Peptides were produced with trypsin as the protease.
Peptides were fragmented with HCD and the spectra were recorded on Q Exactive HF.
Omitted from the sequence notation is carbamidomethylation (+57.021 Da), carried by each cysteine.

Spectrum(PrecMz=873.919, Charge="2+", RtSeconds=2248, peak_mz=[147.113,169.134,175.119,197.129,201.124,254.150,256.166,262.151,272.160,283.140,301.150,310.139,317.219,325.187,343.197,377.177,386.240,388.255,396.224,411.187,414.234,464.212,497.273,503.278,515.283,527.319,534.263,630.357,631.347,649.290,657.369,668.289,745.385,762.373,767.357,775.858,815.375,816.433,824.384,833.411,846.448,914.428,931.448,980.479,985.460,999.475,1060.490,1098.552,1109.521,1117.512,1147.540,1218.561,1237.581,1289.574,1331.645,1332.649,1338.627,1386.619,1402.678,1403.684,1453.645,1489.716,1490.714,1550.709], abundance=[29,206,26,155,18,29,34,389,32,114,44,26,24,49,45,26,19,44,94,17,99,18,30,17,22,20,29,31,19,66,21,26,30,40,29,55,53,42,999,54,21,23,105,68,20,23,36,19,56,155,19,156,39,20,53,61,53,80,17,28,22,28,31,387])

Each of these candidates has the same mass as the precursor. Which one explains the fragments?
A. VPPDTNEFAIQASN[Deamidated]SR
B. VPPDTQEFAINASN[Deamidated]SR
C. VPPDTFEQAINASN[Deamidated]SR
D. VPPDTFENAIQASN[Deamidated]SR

VPPDTQEFAINASN[Deamidated]SR, candidate B.

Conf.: 0.99
Ion assignments: 175.119 [y1], 262.151 [y2], 377.177 [y3], 464.212 [y4], 649.290 [y6], 762.373 [y7], 833.411 [y8], 980.479 [y9], 1109.521 [y10], 1237.581 [y11], 1338.627 [y12], 1453.645 [y13], 1550.709 [y14], 775.858 [y14++], 824.384 [y15++], 197.129 [b2], 767.357 [b7], 914.428 [b8], 985.460 [b9], 1098.552 [b10], 815.375 [y15-H2O++], 169.134 [a2], 310.139 [internal PPD], 411.187 [internal PPDT], 668.289 [internal PPDTQE]